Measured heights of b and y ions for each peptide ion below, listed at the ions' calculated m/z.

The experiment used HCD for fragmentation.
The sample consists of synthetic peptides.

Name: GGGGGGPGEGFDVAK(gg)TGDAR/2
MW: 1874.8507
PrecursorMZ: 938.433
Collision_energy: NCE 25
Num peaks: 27
175.12 80 y1
246.16 619 y2
343.14 70 b6
418.20 290 y4
519.25 599 y5
626.25 390 b9
683.27 70 b10
761.39 320 y6
767.37 999 y14 2+
795.88 569 y15 2+
830.34 80 b11
832.43 480 y7
852.90 130 y17 2+
881.41 500 y18 2+
909.92 120 y19 2+
931.50 260 y8
945.37 140 b12
1044.44 240 b13
1046.52 380 y9
1115.48 120 b14
1193.59 150 y10
1250.61 819 y11
1357.61 240 b15
1379.66 100 y12
1458.66 120 b16
1533.73 190 y14
1630.71 230 b18

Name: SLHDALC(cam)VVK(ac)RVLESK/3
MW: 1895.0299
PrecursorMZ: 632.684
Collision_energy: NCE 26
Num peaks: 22
147.11 64 y1
201.12 64 b2
234.14 451 y2
338.18 226 b3
363.19 32 y3
453.21 97 b4
524.25 64 b5
630.36 97 y10 2+
637.33 64 b6
661.36 97 b11 2+
686.90 129 y11 2+
710.89 193 b12 2+
722.42 290 y12 2+
767.43 129 b13 2+
779.93 999 y13 2+
797.36 32 b7
831.95 387 b14 2+
848.46 676 y14 2+
875.47 32 b15 2+
896.43 32 b8
901.55 32 y7
1000.61 32 y8

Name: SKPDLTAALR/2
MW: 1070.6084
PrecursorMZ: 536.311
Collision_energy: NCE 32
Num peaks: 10
175.12 120 y1
216.13 180 b2
359.24 20 y3
428.75 270 y8 2+
430.28 50 y4
492.80 20 y9 2+
531.32 130 y5
644.41 220 y6
759.44 160 y7
856.49 999 y8

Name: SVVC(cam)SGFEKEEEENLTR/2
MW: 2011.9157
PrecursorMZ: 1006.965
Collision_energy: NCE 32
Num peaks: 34
175.12 230 y1
187.11 999 b2
276.17 130 y2
286.18 390 b3
389.25 80 y3
446.21 100 b4
503.29 310 y4
533.24 30 b5
562.26 20 b10 2+
574.28 60 y9 2+
590.26 50 b6
632.34 250 y5
638.80 20 y10 2+
712.34 30 y11 2+
737.33 40 b7
740.85 130 y12 2+
761.38 280 y6
784.37 320 y13 2+
864.38 849 y14 2+
866.37 40 b8
890.42 410 y7
913.91 869 y15 2+
963.45 70 y16 2+
1019.46 659 y8
1123.51 70 b10
1147.56 639 y9
1252.55 50 b11
1276.60 400 y10
1423.67 210 y11
1480.69 440 y12
1510.64 30 b13
1567.72 500 y13
1727.75 320 y14
1826.82 80 y15

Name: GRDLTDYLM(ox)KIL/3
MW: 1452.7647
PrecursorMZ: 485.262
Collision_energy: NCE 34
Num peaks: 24
132.10 300 y1
214.13 30 b2
245.19 30 y2
272.15 70 b5 2+
317.20 70 y5 2+
329.16 180 b3
329.66 20 b6 2+
373.28 160 y3
398.74 20 y6 2+
411.19 40 b7 2+
442.24 240 b4
467.74 20 b8 2+
520.32 240 y4
543.29 130 b5
605.30 10 b10 2+
620.83 50 y10 2+
633.40 100 y5
658.32 999 b6
661.84 50 b11 2+
796.46 10 y6
821.38 280 b7
934.46 80 b8
1081.50 80 b9
1209.59 10 b10

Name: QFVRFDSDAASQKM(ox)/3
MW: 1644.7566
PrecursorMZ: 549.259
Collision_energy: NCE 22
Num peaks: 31
166.05 340 y1
255.12 150 y4 2+
276.13 70 b2
290.64 200 y5 2+
294.15 140 y2
326.16 140 y6 2+
339.69 10 b5 2+
375.20 20 b3
383.67 40 y7 2+
397.20 20 b6 2+
422.21 150 y3
427.19 30 y8 2+
440.72 60 b7 2+
498.23 210 b8 2+
509.24 999 y4
533.75 320 b9 2+
569.27 110 b10 2+
580.28 749 y5
612.79 30 b11 2+
636.29 90 y11 2+
651.31 270 y6
676.82 30 b12 2+
685.82 460 y12 2+
740.86 60 b13 2+
759.36 120 y13 2+
766.34 80 y7
793.40 30 b6
853.37 70 y8
880.43 120 b7
995.46 70 b8
1066.50 50 b9

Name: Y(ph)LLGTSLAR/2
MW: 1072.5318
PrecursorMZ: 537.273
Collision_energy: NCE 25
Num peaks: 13
175.12 40 y1
246.16 40 y2
357.12 579 b2
359.24 20 y3
415.76 20 y8 2+
446.27 160 y4
470.21 100 b3
527.23 20 b4
547.32 140 y5
604.34 999 y6
628.27 20 b5
717.43 729 y7
830.51 20 y8

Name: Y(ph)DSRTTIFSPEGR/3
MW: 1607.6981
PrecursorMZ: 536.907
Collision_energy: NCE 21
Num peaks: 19
229.62 420 y4 2+
232.14 40 y2
273.14 300 y5 2+
346.67 440 y6 2+
359.06 10 b2
361.18 40 y3
402.65 90 b6 2+
403.21 70 y7 2+
458.24 999 y4
532.73 320 b8 2+
545.27 809 y5
576.24 370 b9 2+
625.83 50 y11 2+
692.34 999 y6
703.24 20 b5
804.29 330 b6
917.38 549 b7
1064.44 200 b8
1151.48 60 b9